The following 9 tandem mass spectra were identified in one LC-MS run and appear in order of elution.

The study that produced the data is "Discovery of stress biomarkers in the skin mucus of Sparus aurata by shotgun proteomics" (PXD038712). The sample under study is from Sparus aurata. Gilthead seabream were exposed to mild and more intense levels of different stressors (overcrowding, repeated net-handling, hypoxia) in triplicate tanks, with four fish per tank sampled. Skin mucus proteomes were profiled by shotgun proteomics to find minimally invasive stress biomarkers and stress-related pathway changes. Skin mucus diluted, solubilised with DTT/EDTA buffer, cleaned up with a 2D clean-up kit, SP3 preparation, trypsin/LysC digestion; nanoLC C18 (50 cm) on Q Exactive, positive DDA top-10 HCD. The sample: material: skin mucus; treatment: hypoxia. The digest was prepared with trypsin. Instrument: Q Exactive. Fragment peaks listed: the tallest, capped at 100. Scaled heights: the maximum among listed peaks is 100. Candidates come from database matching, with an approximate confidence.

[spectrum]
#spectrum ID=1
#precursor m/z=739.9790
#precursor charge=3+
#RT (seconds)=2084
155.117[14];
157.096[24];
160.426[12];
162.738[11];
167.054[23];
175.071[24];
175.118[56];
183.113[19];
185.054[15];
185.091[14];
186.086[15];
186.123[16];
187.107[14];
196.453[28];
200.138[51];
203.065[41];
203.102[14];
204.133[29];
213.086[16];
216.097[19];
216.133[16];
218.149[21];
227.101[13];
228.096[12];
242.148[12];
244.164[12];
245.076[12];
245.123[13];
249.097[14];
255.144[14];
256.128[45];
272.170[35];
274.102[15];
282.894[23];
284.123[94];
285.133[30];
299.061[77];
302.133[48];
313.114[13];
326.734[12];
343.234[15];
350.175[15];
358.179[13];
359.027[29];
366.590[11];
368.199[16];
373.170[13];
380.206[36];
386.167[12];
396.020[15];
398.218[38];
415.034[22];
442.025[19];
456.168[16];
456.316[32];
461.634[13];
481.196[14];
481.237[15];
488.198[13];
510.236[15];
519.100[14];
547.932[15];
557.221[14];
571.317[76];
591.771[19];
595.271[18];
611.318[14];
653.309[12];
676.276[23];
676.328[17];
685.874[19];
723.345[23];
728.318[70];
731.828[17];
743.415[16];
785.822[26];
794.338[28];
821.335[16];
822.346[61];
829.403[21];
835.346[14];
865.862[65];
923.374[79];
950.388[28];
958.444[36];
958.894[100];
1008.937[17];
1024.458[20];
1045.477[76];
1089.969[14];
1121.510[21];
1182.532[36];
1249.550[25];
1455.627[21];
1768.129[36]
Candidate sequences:
- DSVADSGMGSEHSEEEPTTPR (very high)
Theoretical neutral mass: 2216.9128 Da
Matched intensity: 42%
Species: Sparus aurata
Ion assignments: 175.071 a2, 175.118 y1, 185.054 b2-18, 185.091 TT-18 internal, 187.107 SV internal, 203.065 b2, 203.102 TT internal, 227.101 EP internal, 255.144 y2-17, 272.170 y2, 274.102 ADS internal, 284.123 b3-18, 302.133 b3, 373.170 b4, 488.198 b5, 557.221 b6-18, 571.317 y5, 591.771 y10^2, 728.318 y13^2, 822.346 y15^2, 829.403 y7, 865.862 y16^2, 950.388 y18-17^2, 958.444 y8, 958.894 y18^2, 1045.477 y9, 1182.532 y10, 1455.627 y13

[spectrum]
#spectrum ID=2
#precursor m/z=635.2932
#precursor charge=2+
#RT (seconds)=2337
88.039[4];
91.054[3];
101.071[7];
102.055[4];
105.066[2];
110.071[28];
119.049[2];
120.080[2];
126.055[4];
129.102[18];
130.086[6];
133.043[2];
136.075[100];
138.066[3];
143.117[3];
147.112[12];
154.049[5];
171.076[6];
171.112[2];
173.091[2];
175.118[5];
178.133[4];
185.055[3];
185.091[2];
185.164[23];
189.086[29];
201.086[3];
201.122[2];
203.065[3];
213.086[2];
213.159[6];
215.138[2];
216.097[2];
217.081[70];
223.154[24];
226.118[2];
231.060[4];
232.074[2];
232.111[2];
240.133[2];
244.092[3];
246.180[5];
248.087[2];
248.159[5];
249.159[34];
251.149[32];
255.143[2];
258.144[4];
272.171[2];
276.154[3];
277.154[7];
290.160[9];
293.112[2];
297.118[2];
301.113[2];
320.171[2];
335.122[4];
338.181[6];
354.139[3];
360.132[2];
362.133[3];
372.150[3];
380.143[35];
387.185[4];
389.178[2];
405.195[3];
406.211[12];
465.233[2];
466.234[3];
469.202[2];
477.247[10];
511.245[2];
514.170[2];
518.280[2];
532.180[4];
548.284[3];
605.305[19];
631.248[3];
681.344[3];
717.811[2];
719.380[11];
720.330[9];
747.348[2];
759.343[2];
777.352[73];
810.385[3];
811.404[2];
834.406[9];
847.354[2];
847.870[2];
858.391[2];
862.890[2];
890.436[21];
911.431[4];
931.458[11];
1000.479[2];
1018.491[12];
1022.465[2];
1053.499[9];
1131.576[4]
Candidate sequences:
- SEYIGDGAAC(+57.02)VK (very high)
Theoretical neutral mass: 1268.5707 Da
Matched intensity: 60%
Ion assignments: 88.039 immonium D, 102.055 immonium E, 129.102 y1-18, 130.086 y1-17, 133.043 immonium C(cam), 136.075 immonium Y, 143.117 IG-28 internal, 147.112 y1, 171.112 IG internal, 189.086 a2, 217.081 b2, 232.074 AC(+57.02) internal, 244.092 DGA internal, 246.180 y2, 249.159 YI-28 internal, 277.154 YI internal, 293.112 EY internal, 301.113 GDGA internal, 360.132 GAAC(+57.02) internal, 362.133 b3-18, 380.143 b3, 389.178 y8^2, 406.211 y3, 477.247 y4, 548.284 y5, 605.305 y6, 720.330 y7, 759.343 y8-18, 777.352 y8, 890.436 y9, 1053.499 y10
Probable second peptide in the scan: HLSPDGQYVPR, charge 2, m/z 634.82; its peaks: 175.118 y1, 251.149 b2, 272.171 y2, 338.181 b3, 719.380 y6, 834.406 y7, 931.458 y8, 1018.491 y9, 1131.576 y10

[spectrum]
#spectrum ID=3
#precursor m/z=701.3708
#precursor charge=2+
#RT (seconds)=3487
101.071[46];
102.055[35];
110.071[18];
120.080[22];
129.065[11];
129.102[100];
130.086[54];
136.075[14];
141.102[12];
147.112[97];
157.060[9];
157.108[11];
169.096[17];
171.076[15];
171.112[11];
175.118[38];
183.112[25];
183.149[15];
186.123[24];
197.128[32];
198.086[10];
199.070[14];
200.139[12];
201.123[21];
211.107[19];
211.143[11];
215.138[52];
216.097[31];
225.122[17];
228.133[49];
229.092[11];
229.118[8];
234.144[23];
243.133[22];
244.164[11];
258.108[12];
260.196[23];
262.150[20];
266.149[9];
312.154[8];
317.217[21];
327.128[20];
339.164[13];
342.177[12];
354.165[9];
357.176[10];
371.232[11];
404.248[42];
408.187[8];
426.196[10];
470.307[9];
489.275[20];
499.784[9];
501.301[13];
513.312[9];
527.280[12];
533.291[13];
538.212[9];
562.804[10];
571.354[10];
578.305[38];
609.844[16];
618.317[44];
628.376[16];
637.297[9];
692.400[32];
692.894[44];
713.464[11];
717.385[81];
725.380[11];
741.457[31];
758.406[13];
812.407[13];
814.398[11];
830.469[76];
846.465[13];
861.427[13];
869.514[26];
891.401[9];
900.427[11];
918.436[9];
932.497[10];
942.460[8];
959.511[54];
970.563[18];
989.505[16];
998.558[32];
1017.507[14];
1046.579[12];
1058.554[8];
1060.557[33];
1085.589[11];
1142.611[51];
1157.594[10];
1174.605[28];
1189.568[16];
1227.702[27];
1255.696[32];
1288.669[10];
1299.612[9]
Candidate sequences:
- LNNTEIVEQVSR (very high)
Theoretical neutral mass: 1400.7260 Da
Matched intensity: 28%
Species: Sparus aurata
Ion assignments: 101.071 immonium Q, 102.055 immonium E, 157.108 y1-18, 175.118 y1, 200.139 a2, 211.107 b2-17, 228.133 b2, 262.150 y2, 339.164 VEQ-18 internal, 342.177 b3, 357.176 VEQ internal, 426.196 b4-17, 489.275 y4, 618.317 y5, 717.385 y6, 830.469 y7, 959.511 y8, 1060.557 y9, 1174.605 y10

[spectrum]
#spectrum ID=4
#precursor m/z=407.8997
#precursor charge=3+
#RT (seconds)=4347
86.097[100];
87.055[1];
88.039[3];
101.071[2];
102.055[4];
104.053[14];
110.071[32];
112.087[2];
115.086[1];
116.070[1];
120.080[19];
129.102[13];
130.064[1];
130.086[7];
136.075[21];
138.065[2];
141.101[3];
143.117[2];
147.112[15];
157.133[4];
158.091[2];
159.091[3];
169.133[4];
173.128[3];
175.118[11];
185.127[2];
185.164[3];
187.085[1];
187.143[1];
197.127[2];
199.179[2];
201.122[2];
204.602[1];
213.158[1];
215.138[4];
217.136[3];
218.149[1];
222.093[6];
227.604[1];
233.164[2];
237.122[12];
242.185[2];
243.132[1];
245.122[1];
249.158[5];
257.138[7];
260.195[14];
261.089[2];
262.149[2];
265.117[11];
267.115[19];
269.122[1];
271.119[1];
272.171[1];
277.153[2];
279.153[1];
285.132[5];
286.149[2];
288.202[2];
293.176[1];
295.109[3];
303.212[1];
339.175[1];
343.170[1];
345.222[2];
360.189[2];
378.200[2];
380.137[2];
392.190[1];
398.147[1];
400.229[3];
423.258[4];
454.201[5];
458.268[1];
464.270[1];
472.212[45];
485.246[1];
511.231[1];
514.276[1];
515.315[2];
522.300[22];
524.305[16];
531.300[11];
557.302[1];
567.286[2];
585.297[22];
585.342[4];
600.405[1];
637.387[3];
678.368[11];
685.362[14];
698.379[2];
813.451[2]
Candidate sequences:
- ERADIITYLK (very high)
Theoretical neutral mass: 1220.6765 Da
Matched intensity: 56%
Species: Sparus aurata
Ion assignments: 86.097 immonium L/I, 88.039 immonium D, 102.055 a1, 112.087 immonium R-17, 129.102 y1-18, 130.086 y1-17, 136.075 immonium Y, 147.112 y1, 187.143 IT-28 internal, 197.127 IT-18 internal, 215.138 IT internal, 227.604 b4-18^2, 237.122 TY-28 internal, 242.185 y2-18, 249.158 YL-28 internal, 260.195 y2, 265.117 TY internal, 269.122 b2-17, 277.153 YL internal, 286.149 b2, 339.175 b3-18, 343.170 RAD internal, 360.189 ITY-18 internal, 378.200 ITY internal, 423.258 y3, 454.201 b4-18, 472.212 b4, 524.305 y4, 557.302 a5, 567.286 b5-18, 585.297 b5, 637.387 y5, 698.379 b6

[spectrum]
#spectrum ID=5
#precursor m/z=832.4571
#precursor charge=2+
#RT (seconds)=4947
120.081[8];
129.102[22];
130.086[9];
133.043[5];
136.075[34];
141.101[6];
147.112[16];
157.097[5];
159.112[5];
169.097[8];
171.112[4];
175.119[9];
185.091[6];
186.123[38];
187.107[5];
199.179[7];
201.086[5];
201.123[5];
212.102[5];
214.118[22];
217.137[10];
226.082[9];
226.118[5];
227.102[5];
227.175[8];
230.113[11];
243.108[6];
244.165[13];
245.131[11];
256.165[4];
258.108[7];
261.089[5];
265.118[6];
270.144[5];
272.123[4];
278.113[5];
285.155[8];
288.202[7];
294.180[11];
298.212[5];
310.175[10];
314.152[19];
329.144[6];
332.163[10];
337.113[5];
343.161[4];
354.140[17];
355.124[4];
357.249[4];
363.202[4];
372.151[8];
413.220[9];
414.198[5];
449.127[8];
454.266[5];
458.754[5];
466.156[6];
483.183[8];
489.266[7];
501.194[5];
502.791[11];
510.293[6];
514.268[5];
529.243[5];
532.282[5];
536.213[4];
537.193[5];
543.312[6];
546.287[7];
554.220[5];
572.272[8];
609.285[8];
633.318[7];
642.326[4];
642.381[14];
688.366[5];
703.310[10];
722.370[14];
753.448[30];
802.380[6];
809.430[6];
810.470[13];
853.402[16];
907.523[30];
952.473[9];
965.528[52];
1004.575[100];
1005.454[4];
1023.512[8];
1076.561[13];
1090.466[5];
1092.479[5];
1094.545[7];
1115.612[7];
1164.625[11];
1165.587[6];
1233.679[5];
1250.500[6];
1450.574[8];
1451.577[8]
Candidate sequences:
- MLSVTQPPPAPEVVAK (very high)
Theoretical neutral mass: 1662.9015 Da
Matched intensity: 31%
Species: Sparus aurata
Ion assignments: 129.102 y1-18, 130.086 y1-17, 147.112 y1, 201.123 y2-17, 217.137 a2, 245.131 b2, 314.152 b3-18, 332.163 b3, 363.202 PPPA internal, 413.220 b4-18, 454.266 y9^2, 502.791 y10^2, 514.268 b5-18, 532.282 b5, 642.326 b6-18, 642.381 y6, 810.470 y8, 907.523 y9, 1004.575 y10, 1115.612 y11-17, 1233.679 y12
Probable second peptide in the scan: NVAEC(+57.02)C(+57.02)QVMFDYK, charge 2, m/z 832.34; its peaks: 214.118 b2, 285.155 b3, 310.175 y2, 414.198 b4, 572.272 y4, 703.310 y5, 802.380 y6, 1090.466 y8, 1250.500 y9, 1450.574 y11

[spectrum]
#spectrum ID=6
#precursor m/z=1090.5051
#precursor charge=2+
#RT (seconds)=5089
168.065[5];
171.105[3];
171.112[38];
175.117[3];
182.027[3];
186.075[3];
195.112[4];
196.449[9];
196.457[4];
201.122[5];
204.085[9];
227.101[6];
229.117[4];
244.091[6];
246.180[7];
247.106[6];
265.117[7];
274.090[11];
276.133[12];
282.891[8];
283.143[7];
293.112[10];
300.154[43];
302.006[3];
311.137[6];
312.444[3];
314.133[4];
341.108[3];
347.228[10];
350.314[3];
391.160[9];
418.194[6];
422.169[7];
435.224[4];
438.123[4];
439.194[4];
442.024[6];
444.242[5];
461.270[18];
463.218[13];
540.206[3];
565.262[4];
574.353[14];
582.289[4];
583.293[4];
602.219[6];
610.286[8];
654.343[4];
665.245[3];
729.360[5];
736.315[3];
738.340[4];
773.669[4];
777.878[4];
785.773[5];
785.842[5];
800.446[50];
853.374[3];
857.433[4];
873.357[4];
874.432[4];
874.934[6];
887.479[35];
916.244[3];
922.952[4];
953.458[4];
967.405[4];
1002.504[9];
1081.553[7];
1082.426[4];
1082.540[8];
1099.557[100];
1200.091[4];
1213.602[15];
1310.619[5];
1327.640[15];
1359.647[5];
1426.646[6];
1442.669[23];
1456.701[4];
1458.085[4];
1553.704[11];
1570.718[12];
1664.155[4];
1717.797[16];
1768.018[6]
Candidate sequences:
- AVEYFQDNNPDSPELNTVK (high)
Theoretical neutral mass: 2179.0069 Da
Matched intensity: 72%
Species: Sparus aurata
Ion assignments: 171.112 b2, 201.122 TV internal, 227.101 PE internal, 229.117 VE internal, 244.091 QD internal, 246.180 y2, 265.117 EY-28 internal, 276.133 FQ internal, 283.143 YF-28 internal, 293.112 EY internal, 300.154 b3, 311.137 YF internal, 314.133 SPE internal, 347.228 y3, 391.160 FQD internal, 435.224 a4, 439.194 YFQ internal, 444.242 y4-17, 461.270 y4, 463.218 b4, 574.353 y5, 582.289 a5, 610.286 b5, 654.343 PELNTV internal, 738.340 b6, 800.446 y7, 853.374 b7, 887.479 y8, 967.405 b8, 1002.504 y9, 1081.553 y10-18, 1082.540 y10-17, 1099.557 y10, 1213.602 y11, 1310.619 y12-17, 1327.640 y12, 1442.669 y13, 1553.704 y14-17, 1570.718 y14, 1717.797 y15

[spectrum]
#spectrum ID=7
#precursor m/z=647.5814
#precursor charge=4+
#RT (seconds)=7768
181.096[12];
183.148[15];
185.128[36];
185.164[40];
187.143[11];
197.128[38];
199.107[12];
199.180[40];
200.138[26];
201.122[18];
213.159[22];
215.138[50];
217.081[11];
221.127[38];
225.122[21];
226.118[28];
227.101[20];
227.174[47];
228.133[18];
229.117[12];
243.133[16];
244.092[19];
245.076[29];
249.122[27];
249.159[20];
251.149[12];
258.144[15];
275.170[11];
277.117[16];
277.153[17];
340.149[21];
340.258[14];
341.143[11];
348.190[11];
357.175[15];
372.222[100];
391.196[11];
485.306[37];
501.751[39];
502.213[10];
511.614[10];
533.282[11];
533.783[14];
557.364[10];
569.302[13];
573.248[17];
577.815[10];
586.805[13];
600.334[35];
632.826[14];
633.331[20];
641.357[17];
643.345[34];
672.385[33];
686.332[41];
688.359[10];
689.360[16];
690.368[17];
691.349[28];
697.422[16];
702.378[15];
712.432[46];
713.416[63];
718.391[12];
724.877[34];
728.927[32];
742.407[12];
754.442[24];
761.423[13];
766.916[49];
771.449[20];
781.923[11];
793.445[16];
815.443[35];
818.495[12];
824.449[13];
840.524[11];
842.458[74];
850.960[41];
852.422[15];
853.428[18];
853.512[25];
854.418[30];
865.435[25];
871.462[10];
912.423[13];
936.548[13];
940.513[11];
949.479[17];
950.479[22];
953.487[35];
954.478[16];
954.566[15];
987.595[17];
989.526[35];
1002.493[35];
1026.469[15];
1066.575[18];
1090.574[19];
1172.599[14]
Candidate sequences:
- IAKEEDPENLYLAVHYLEQNAK (high)
Theoretical neutral mass: 2586.2966 Da
Matched intensity: 17%
Ion assignments: 185.128 b2, 200.138 y2-18, 201.122 y2-17, 277.153 b5-18^2, 501.751 y8^2, 586.805 y10^2, 643.345 y11^2, 686.332 b6, 702.378 y6, 724.877 y12^2, 853.428 b15-17^2, 865.435 y7, 912.423 b8, 1002.493 y8, 1026.469 b9, 1172.599 y10
Probable second peptide in the scan: VLNKLEGVTFEIDLPQK, charge 3, m/z 648.37; its peaks: 213.159 b2, 275.170 y2, 372.222 y3, 485.306 y4, 600.334 y5, 697.422 b6, 713.416 y6, 754.442 b7, 842.458 y7, 853.512 b8, 989.526 y8, 1090.574 y9

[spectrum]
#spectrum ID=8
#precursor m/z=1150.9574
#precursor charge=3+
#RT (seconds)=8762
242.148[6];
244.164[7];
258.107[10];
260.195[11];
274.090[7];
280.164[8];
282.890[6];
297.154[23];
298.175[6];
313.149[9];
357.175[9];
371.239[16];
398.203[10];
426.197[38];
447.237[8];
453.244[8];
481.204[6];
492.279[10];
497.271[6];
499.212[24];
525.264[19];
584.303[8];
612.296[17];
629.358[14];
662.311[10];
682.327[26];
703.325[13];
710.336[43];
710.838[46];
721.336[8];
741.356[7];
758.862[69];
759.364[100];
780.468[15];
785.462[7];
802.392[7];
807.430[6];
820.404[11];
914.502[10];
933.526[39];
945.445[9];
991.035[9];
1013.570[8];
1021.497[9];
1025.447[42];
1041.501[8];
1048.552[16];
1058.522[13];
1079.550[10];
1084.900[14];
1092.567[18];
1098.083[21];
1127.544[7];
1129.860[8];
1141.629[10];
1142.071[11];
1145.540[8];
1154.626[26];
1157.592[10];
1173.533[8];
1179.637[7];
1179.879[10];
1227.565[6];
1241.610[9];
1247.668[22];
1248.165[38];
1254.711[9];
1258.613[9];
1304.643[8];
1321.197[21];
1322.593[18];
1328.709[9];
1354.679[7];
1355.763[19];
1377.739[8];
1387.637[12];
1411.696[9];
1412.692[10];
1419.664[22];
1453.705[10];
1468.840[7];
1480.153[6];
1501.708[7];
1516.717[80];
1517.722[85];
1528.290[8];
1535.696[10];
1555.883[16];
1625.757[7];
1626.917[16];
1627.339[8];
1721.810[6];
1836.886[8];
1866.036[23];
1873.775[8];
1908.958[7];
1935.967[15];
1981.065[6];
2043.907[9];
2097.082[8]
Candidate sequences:
- VVPTNGELFWLVDDPAAASLTIQVERPGSGAKL (high)
Theoretical neutral mass: 3449.8195 Da
Matched intensity: 28%
Species: Sparus aurata
Ion assignments: 260.195 y2, 280.164 VPT-18 internal, 298.175 VPT internal, 313.149 PTN internal, 357.175 QVE internal, 398.203 PAAAS internal, 447.237 LFW internal, 499.212 PTNGE internal, 612.296 PTNGEL internal, 629.358 y7, 785.462 y8, 914.502 y9, 933.526 y19^2, 991.035 y20^2, 1013.570 y10, 1048.552 y21^2, 1084.900 y31^3, 1098.083 y22^2, 1141.629 y11, 1154.626 y23^2, 1247.668 y24^2, 1248.165 y24^2 13C, 1254.711 y12, 1321.197 y25^2, 1377.739 y26^2, 1468.840 y14, 1555.883 y15, 1626.917 y16, 1866.036 y19, 1981.065 y20

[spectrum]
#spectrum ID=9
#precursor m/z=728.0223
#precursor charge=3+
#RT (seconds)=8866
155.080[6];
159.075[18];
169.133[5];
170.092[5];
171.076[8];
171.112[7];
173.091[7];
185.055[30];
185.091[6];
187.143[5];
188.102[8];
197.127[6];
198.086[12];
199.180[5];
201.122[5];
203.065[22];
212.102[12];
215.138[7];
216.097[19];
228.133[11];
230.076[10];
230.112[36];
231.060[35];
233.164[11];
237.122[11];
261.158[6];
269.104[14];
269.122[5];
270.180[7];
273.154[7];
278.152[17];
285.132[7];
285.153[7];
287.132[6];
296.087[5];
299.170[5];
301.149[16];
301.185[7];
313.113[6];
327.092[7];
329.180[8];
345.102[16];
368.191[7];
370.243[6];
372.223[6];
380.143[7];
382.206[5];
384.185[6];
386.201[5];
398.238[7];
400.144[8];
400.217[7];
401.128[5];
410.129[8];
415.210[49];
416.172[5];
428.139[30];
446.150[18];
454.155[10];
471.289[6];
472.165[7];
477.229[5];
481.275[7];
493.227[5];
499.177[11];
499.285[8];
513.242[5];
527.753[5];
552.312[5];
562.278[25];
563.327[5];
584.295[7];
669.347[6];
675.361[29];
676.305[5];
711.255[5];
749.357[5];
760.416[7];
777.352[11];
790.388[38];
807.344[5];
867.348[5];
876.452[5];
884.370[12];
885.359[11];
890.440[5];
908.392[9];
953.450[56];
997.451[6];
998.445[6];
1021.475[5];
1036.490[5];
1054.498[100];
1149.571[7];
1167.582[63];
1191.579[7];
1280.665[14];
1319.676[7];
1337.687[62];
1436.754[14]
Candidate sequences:
- DDNTATGAVGLLTYDLFHMK (very high)
Theoretical neutral mass: 2181.0412 Da
Matched intensity: 76%
Species: Sparus aurata
Ion assignments: 155.080 TA-18 internal, 159.075 TG internal, 171.112 AV internal, 173.091 TA internal, 187.143 LT-28 internal, 188.102 NT-28 internal, 197.127 LT-18 internal, 198.086 NT-18 internal, 203.065 a2, 212.102 ATG-18 internal, 215.138 LT internal, 216.097 NT internal, 228.133 GAV internal, 230.076 DN internal, 230.112 ATG internal, 231.060 b2, 233.164 LF-28 internal, 261.158 LF internal, 269.104 HM internal, 269.122 NTA-18 internal, 270.180 VGL internal, 278.152 y2, 285.132 FH internal, 285.153 GAVG internal, 287.132 NTA internal, 301.149 ATGA internal, 327.092 b3-18, 329.180 TGAV internal, 345.102 b3, 380.143 TYD internal, 415.210 y3, 416.172 FHM internal, 428.139 b4-18, 446.150 b4, 477.229 y7^2, 493.227 LTYD internal, 499.177 b5-18, 513.242 DLFH internal, 527.753 y8^2, 562.278 y4, 584.295 y9^2, 669.347 y11^2, 675.361 y5, 790.388 y6, 884.370 b10-18, 885.359 b10-17, 953.450 y7, 997.451 b11-18, 998.445 b11-17, 1036.490 y8-18, 1054.498 y8, 1149.571 y9-18, 1167.582 y9, 1280.665 y10, 1319.676 y11-18, 1337.687 y11, 1436.754 y12